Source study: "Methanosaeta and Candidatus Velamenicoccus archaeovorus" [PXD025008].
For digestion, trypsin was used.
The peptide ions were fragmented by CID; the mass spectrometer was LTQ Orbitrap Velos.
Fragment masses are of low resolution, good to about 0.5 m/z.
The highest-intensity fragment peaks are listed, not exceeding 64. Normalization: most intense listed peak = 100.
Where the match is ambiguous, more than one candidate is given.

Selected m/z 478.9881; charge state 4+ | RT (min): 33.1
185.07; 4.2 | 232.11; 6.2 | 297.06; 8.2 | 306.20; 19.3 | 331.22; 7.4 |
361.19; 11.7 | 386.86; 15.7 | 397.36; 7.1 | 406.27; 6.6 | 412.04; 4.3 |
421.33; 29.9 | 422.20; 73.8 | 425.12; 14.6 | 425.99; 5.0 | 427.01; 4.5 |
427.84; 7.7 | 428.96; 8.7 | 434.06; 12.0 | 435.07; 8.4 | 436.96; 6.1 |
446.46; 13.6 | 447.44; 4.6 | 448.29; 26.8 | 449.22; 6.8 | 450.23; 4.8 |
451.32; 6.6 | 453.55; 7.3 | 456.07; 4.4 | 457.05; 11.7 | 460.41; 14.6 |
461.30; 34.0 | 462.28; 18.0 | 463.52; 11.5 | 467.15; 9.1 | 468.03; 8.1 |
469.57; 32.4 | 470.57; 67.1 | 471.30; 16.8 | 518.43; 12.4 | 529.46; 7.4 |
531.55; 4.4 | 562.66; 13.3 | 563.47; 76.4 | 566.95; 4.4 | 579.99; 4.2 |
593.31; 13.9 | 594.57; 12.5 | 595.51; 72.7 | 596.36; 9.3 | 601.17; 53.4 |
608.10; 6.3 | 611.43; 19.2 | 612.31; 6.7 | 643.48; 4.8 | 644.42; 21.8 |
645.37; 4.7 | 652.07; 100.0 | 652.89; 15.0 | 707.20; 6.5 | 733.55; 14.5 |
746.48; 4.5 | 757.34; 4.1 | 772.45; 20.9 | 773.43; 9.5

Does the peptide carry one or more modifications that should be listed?
No reportable modification.

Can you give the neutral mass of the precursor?
1911.923 Da, obtained as 4 × (m/z − 1.00728).

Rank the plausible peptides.
IPHQYHLNEGIYSGER
Estimated probability: 98%
Next best: n/a

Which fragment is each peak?
y5²⁺	306.20
y3	361.19
y4	448.29
y4 13C	449.22
b13³⁺	518.43
b9²⁺	566.95
y5-H2O	593.31
b10²⁺	595.51
y5 or a5	611.43
b11²⁺	652.07
b12²⁺	733.55

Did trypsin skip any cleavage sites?
Zero missed sites.